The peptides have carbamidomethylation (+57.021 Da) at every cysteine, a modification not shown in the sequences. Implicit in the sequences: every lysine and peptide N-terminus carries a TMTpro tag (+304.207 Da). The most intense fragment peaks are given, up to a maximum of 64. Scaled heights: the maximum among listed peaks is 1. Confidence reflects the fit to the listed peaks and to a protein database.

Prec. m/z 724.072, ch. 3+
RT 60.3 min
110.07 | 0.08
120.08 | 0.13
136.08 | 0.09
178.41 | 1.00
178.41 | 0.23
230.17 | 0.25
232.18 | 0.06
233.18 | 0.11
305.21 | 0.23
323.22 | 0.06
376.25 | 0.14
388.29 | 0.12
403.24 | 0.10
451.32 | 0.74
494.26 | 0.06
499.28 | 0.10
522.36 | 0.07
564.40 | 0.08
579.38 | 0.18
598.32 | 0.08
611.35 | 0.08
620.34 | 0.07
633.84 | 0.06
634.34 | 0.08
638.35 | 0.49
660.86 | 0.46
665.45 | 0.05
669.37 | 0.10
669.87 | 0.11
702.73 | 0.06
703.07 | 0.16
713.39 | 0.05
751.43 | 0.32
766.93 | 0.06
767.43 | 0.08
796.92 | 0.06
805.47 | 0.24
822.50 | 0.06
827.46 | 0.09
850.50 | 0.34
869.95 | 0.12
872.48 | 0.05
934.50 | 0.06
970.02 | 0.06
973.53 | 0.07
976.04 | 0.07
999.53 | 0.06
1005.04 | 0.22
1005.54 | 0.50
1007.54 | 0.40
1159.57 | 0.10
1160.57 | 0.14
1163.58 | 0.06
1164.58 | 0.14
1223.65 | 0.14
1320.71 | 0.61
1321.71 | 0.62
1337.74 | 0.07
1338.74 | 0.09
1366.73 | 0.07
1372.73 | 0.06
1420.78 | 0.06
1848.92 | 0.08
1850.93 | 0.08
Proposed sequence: AFDLVPPEAVPEQK, carrying a sodium ion in place of a proton (+21.982 Da) at an undetermined site
Certainty: fairly confident
Competing matches: nothing close
Protein match: Phosphopentomutase (PGM2, Q96G03); Position in protein: 269-282; Species: Homo sapiens
Fragment assignments:
- y1, 451.32
- y9 iso1, 1321.71
- y9, 1320.71
- b3, 638.35
- y9++, 660.86
- b5, 850.50
- b4, 751.43
- y4, 805.47
- cleaved tag, 305.21
- y2, 579.38
- b1, 376.25
- y8, 1223.65
- imm. F, 120.08
- y4++, 403.24
- y11++ iso1, 767.43
- b3-H2O, 620.34
- y11++, 766.93
- a5, 822.50

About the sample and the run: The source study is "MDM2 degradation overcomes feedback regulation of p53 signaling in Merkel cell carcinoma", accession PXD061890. Taxon: Homo sapiens. The proteins were cleaved with trypsin. MS instrument: Orbitrap Fusion Lumos | fragmentation: HCD.